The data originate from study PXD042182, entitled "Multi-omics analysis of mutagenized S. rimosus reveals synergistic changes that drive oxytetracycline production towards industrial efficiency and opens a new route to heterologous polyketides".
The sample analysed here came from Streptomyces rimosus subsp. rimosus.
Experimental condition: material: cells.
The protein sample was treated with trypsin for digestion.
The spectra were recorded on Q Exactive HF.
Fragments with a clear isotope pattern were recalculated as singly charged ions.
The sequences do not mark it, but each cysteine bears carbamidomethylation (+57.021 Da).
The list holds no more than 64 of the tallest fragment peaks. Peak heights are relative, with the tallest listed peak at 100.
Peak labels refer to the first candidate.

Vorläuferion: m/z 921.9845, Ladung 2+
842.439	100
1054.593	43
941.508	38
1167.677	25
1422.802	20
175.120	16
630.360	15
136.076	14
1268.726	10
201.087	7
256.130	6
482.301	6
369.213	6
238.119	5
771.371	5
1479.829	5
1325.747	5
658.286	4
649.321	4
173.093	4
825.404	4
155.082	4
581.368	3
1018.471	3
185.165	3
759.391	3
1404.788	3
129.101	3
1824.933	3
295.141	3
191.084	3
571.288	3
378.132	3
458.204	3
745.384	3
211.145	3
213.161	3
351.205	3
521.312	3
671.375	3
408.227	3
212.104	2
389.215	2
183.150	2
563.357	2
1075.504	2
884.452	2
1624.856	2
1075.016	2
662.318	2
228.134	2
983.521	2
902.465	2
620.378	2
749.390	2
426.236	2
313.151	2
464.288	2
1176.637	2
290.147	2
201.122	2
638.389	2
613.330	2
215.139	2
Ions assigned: 842.439 y7, 1054.593 y9, 941.508 y8, 1167.677 y10, 1422.802 y13, 175.120 y1, 630.360 y5, 136.076 immonium Y, 1268.726 y11, 201.087 b2, 256.130 PGT internal, 482.301 PGTLL internal, 369.213 PGTL internal, 238.119 PGT-18 internal, 771.371 b8-18, 1479.829 y14, 1325.747 y12, 658.286 b7-18, 173.093 a2, 155.082 GP internal, 581.368 PGTLLV internal, 185.165 LV-28 internal, 1404.788 y13-18, 745.384 y6, 213.161 LV internal, 212.104 GPG internal, 389.215 y3, 884.452 b9-18, 983.521 b10-18, 902.465 b9, 313.151 GPGT internal, 290.147 y2, 613.330 y5-17, 215.139 TL internal
Candidates, best first:
1. AEYGPGTLLVPDQLVDR 99%
Modified residues: none | Molecular formula: C82H131N21O27 | Monoisotopic mass: 1841.9523 Da | Error: +1.1 ppm | Matched intensity: 83% | Residues the ladder does not order: A1-E2, Q13-L14